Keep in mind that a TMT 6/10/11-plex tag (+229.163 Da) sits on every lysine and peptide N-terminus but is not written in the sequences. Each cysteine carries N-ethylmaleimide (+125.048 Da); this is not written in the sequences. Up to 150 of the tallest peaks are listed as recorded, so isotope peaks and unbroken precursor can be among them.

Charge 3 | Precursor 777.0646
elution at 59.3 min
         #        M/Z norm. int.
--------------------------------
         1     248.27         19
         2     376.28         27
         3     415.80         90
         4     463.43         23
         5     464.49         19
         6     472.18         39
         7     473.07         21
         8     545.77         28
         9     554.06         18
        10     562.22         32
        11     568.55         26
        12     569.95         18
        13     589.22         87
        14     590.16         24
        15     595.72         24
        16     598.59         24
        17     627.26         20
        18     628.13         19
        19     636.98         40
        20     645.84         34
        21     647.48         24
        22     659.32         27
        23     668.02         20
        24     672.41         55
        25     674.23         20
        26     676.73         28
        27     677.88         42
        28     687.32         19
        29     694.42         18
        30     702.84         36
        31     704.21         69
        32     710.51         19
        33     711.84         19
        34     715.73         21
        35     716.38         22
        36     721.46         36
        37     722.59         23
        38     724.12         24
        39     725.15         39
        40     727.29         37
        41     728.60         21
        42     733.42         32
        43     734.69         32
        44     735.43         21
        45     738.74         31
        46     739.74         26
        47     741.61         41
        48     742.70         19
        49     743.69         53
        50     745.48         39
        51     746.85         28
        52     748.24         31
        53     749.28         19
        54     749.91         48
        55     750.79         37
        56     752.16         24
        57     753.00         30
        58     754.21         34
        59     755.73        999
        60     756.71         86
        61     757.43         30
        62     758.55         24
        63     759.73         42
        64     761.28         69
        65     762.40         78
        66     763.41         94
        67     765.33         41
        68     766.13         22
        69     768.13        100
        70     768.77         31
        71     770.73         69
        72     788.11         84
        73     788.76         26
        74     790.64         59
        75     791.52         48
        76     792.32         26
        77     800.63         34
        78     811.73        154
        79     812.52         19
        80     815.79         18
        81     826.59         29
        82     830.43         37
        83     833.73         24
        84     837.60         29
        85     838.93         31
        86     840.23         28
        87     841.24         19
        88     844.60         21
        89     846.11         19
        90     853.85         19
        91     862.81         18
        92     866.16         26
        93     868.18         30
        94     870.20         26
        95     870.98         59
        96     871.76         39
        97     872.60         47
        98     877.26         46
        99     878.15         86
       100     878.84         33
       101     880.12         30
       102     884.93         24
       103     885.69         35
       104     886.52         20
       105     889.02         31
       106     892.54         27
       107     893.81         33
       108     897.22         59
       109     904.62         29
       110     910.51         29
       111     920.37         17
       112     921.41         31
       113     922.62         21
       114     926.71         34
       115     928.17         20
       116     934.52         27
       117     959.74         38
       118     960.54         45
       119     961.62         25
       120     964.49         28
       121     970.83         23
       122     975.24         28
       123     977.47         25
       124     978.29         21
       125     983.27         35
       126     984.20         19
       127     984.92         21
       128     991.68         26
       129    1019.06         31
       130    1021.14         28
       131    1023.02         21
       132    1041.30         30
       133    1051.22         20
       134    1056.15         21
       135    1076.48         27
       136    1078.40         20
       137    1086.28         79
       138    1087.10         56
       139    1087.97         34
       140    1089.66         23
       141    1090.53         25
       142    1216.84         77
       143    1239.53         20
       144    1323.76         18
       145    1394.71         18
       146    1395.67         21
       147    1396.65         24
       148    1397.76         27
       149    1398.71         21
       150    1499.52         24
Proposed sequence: KGADIM[Oxidation]YTGTLDCWR (strong)
Modified residues: oxidation on M6; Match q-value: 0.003; Protein's organism: Mus musculus; Residues whose order the peaks leave open: K1-D4, I5-M6, T8-L11, C13-R15
Fragment matches: b4^2+ 415.80, y3 589.22, y4 704.21, b4 830.43, y8 1076.48, b6 1090.53, y3 isotope 590.16, y9 1239.53

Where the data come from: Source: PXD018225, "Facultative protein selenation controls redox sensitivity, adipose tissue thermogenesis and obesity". The sample is from Mus musculus. The peptides come from proteins digested with trypsin. Run on LTQ Orbitrap Velos, fragmented with CID. Expect fragment mass errors of up to 0.5 m/z.